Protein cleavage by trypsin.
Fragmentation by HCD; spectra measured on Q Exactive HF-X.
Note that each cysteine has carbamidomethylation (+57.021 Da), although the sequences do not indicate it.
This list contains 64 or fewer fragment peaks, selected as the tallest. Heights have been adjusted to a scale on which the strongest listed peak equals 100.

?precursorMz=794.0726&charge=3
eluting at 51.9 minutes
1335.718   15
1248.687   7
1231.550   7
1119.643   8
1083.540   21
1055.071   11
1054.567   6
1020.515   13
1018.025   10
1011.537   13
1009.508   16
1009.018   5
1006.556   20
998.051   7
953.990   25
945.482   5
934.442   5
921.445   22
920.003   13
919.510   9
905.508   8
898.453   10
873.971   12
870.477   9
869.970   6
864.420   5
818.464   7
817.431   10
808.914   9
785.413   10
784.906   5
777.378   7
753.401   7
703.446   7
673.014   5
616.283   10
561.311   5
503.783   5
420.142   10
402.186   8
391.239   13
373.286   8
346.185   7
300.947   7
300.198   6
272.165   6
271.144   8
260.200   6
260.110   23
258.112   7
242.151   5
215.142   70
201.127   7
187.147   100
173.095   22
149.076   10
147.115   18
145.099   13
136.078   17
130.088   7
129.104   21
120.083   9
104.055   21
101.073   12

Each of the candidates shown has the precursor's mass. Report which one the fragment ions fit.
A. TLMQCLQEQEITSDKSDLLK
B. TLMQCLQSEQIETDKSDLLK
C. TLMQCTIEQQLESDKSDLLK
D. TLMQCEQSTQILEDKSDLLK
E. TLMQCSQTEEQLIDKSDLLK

The answer is A.

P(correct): 0.99
Assigned peaks: immonium Q 101.07, immonium M 104.06, y1-H2O 129.10, y1-NH3 130.09, y1 147.12, y3++ 187.15, b2 215.14, internal-LQ 242.15, internal-QE 258.11, internal-MQ 260.11, y2 260.20, b3 346.19, y3 373.29, internal-QCL 402.19, internal-MQC 420.14, y9++ 503.78, y6 703.45, y13++ 753.40, y14-NH3++ 808.91, y14++ 817.43, y15++ 873.97, y8 905.51, y16-NH3++ 945.48, y16++ 953.99, y9 1006.56, y17-H2O++ 1009.02, y17-NH3++ 1009.51, y17++ 1018.03, y18++ 1083.54, y10 1119.64, y11 1248.69
Probable co-eluting peptide: ELPKGDDETYTIVGSAEADPFK (3+, m/z 794.73): y3 391.24, y8 864.42, y9 921.45, y10 1020.52